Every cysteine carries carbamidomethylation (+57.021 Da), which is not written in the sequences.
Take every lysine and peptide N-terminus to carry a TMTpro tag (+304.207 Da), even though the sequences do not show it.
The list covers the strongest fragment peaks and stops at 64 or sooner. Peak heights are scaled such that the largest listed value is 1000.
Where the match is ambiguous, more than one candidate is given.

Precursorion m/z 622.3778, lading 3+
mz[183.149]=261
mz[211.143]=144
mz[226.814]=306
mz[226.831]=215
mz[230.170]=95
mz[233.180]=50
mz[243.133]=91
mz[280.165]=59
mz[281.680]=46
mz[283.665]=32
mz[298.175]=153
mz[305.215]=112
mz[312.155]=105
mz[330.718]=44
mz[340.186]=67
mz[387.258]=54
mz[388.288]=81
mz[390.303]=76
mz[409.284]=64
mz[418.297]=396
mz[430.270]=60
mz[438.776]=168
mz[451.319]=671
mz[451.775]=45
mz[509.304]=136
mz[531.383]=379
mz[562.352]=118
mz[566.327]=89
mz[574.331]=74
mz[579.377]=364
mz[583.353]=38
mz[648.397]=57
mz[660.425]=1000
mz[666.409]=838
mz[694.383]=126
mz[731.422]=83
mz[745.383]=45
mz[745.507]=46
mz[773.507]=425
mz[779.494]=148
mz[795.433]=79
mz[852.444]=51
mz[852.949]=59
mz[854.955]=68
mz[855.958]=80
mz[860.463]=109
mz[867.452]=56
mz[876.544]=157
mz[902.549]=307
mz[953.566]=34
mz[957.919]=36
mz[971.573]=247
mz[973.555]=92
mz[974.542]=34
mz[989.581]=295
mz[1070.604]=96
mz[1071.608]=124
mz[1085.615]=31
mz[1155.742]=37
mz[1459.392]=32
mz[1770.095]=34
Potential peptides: {"LIELESPLSQK": 0.99}
Molecular formula: C72[13C]14H147N15[15N]4O25; Error: -2.7 ppm; Share of listed intensity explained: 69%; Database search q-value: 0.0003; Source protein: Transcriptional regulator, LysR family (lysR, Q6MPF2); Position in protein: 222-232; Organism: Bdellovibrio bacteriovorus
Assignments:
ion	m/z
int(PL-CO)	183.149
int(PL)	211.143
int(IE)	243.133
int(SPL-H2O)	280.165
y2-NH3++	281.680
int(SPL)	298.175
cleaved tag	305.215
a1	390.303
b1	418.297
y5++	438.776
y1	451.319
b2	531.383
y2-NH3	562.352
y2	579.377
y3-H2O	648.397
b3	660.425
y3	666.409
b4	773.507
y4	779.494
y5	876.544
b5	902.549
b6-H2O	971.573
b6	989.581

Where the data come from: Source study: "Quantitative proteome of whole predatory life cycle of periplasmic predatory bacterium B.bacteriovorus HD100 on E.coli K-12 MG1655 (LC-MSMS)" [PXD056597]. Sampled organism(s): Bdellovibrio bacteriovorus HD100. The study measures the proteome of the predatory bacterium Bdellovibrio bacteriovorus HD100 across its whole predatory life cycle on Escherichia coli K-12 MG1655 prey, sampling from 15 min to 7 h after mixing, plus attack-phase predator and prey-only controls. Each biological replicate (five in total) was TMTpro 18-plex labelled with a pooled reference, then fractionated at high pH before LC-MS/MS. Recorded for this sample: strain: HD100 and K-12 MG1655; material: cell pellet; genotype: wild type; medium: Ca/HEPES buffer. Protein cleavage by trypsin. MS instrument: Orbitrap Fusion Lumos.